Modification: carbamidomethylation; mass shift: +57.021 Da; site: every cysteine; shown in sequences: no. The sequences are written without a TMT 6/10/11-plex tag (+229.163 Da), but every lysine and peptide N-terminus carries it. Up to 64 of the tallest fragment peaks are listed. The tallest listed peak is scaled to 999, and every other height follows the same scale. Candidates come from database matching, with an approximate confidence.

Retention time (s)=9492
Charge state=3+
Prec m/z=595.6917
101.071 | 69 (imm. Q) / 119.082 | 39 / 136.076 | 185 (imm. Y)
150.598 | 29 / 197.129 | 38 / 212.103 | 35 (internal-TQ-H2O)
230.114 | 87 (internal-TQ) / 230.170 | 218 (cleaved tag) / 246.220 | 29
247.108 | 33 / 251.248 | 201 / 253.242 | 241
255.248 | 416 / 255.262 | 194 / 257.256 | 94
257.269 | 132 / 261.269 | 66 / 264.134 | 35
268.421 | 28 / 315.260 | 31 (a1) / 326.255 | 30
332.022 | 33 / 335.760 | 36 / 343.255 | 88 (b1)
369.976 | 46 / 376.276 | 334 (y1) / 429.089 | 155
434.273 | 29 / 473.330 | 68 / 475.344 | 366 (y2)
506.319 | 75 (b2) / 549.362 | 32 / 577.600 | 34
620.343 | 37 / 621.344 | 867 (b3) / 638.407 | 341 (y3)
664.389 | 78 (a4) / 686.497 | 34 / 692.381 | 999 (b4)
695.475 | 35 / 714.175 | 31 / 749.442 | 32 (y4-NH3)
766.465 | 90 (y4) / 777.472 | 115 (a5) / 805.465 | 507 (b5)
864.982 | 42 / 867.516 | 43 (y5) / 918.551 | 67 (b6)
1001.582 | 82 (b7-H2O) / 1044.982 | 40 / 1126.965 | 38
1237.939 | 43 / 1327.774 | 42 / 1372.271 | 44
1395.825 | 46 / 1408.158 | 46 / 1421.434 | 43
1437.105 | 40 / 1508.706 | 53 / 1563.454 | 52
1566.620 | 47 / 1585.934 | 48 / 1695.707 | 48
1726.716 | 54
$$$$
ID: LYDAILTQYVK (99%)
Modifications: only the fixed ones; Elemental formula: C79[13C]8H139N15[15N]2O22; Mass error: +2.4 ppm; Bonds covered: 10 of 10; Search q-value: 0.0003; Neutral mass: 1784.053 Da

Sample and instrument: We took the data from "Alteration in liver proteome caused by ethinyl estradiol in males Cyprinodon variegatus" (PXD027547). Species of origin: Cyprinodon variegatus. Conditions of this sample: run type: fraction series; material: liver; sex: male; TMT mix: 5 ethinyl estradiol 100 ng/L pools and 5 solvent control (DMSO) pools; time: 7 days exposure. The proteins were cleaved with trypsin. MS/MS acquired on LTQ Orbitrap Elite.